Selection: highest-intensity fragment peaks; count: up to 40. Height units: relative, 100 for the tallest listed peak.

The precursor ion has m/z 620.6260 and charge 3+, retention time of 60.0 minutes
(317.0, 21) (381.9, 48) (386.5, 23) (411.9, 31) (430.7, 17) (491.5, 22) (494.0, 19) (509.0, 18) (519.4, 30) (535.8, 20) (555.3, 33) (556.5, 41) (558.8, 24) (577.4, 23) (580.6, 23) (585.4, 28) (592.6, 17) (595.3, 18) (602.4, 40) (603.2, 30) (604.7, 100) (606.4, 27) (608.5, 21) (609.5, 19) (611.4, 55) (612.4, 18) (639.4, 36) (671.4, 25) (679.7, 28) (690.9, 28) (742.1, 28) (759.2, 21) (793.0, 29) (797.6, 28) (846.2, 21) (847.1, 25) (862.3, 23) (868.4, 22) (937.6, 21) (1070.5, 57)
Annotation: {"y4": 519.4, "y8": 1070.5, "y8^2": 535.8, "y9^2 +V": 585.4, "b12^2": 671.4, "b14^2 +GW": 793.0, "y11^2 or b13-H2O^2": 690.9}
Peptide candidates: {"[-17.0265]-QGPLTNPVC[+57.0215]DYLGWEK": "strong"}
Modified residues: cyclisation to pyroglutamate on the N-terminus and carbamidomethylation on C9 | Molecular formula: C84H122N20O26S | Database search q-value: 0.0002 | Neutral mass: 1858.856 Da | Order not shown by the fragments: Q1-P7, C9-L12, G13-W14, E15-K16

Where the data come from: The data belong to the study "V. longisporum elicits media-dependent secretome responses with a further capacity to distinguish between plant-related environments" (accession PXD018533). The origin of the sample is Verticillium longisporum. The study compares the secreted proteins (exoproteome) of the vascular plant pathogen Verticillium longisporum grown in different media, including non-plant media, pectin-rich simulated xylem medium and xylem sap extracted from Brassica napus. Pre-grown mycelium was shifted into each medium for four days, and supernatant proteins were analysed by gel-based label-free LC-MS/MS. The sample: strain: Vl43; material: culture supernatant (exoproteome); medium: simulated xylem medium; time: 4 days in test medium after 4 days pre-culture. The sample was digested using trypsin. Acquisition details: instrument LTQ Orbitrap Velos, fragmentation CID. The fragment scans are low resolution (about ±0.5 m/z).